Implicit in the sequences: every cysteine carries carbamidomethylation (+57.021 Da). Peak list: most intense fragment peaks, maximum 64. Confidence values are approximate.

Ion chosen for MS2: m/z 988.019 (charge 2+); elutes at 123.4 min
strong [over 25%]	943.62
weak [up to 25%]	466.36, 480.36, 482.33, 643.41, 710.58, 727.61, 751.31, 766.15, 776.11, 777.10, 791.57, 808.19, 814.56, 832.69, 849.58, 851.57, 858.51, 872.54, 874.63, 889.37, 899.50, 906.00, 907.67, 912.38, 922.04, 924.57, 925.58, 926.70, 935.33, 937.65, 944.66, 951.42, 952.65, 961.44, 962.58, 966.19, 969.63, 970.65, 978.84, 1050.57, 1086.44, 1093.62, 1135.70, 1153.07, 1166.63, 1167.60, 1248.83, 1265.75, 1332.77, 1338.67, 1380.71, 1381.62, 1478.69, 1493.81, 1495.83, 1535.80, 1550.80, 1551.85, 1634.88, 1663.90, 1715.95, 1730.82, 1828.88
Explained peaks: nothing assigned
Ranked matches: no peptide assigned

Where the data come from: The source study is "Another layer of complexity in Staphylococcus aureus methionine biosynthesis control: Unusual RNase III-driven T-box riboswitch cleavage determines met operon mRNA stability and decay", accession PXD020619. The specimen is from Staphylococcus aureus subsp. aureus str. Newman. Conditions of this sample: strain: Newman; material: cells; medium: chemically defined medium without methionine; treatment: methionine addition after methionine deprivation; dose: 10 mM methionine; time: 240 min after methionine addition; method: Orbitrap Elite, label-free. For digestion, trypsin was used. Fragmentation type: CID. Fragment m/z values are accurate only to about 0.5.